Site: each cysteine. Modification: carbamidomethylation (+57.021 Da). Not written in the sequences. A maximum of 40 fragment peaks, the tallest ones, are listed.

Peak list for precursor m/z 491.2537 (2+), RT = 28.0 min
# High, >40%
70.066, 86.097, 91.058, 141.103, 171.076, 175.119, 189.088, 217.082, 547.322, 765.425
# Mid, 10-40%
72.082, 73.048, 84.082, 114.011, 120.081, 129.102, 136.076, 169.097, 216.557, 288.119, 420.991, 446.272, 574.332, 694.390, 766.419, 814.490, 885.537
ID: TDAFTTAVR
Conf.: 99%
Not ruled out: none
Mods: none
Formula: C42H68N12O15
Theoretical neutral mass: 980.4927 Da
Precursor mass error: +0.1 ppm
Bonds covered: 5 of 8
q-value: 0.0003
Neutral mass: 980.493 Da
Peak assignments: immonium V at 72.082 | immonium F at 120.081 | y1 at 175.119 | a2 at 189.088 | b2 at 217.082 | b3 at 288.119 | y4 at 446.272 | y5 at 547.322 | y6 at 694.390 | y7 at 765.425

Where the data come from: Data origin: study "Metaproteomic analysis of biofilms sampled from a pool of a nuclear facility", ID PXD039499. Bead-beating extraction, short SDS-PAGE band, reduction and alkylation, trypsin digestion; nanoLC on C18, 60 min gradient, Q Exactive HF data-dependent top20. Conditions of this sample: organism: biofilm bacterial community (Sphingomonas, Caulobacter, Acidovorax); material: biofilm scraped from pool wall; setting: storage pool for radioactive materials in a nuclear facility. Digestion protease: trypsin. Instrument used: Q Exactive HF.